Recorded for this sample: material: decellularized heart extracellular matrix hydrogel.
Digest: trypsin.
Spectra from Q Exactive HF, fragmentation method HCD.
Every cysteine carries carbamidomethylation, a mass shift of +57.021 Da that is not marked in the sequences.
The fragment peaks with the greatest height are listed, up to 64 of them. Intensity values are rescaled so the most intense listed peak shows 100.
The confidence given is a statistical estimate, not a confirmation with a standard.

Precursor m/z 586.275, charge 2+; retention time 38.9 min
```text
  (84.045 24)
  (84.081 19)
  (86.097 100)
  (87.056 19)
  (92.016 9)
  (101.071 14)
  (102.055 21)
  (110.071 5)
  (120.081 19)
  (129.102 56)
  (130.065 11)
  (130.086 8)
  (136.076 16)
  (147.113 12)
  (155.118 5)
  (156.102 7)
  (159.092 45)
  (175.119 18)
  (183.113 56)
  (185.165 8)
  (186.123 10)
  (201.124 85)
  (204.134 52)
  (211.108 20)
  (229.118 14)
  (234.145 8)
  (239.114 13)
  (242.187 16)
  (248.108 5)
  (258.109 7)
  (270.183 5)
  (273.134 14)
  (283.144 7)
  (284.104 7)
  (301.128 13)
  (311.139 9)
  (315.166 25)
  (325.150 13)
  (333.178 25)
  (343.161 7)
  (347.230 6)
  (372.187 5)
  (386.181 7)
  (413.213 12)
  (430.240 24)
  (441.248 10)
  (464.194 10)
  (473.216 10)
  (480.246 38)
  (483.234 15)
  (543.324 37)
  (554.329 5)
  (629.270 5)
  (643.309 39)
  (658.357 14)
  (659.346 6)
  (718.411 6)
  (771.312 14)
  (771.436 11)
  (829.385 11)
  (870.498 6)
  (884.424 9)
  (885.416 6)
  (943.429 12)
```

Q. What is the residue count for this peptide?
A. Peptide length = 9 residues.

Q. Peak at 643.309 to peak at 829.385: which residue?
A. The distance between the peaks is 186.076, which fits the residue mass of tryptophan (W), 186.079.

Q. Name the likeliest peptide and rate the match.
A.
1. EVNWYFEGK: confident

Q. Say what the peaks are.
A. 84.045 = immonium E-18, 84.081 = immonium K-17, 87.056 = immonium N, 102.055 = a1, 120.081 = immonium F, 129.102 = y1-18, 130.086 = y1-17, 136.076 = immonium Y, 147.113 = y1, 159.092 = immonium W, 186.123 = y2-18, 201.124 = a2, 204.134 = y2, 211.108 = b2-18, 229.118 = b2, 273.134 = internal NW-28, 283.144 = internal YF-28, 301.128 = internal NW, 311.139 = internal YF, 315.166 = a3, 325.150 = b3-18, 333.178 = y3, 343.161 = b3, 464.194 = internal NWY, 480.246 = y4, 643.309 = y5, 829.385 = y6, 943.429 = y7

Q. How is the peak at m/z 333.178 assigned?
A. m/z 333.178, ion y3, the last 3 residues (EGK), charge 1+.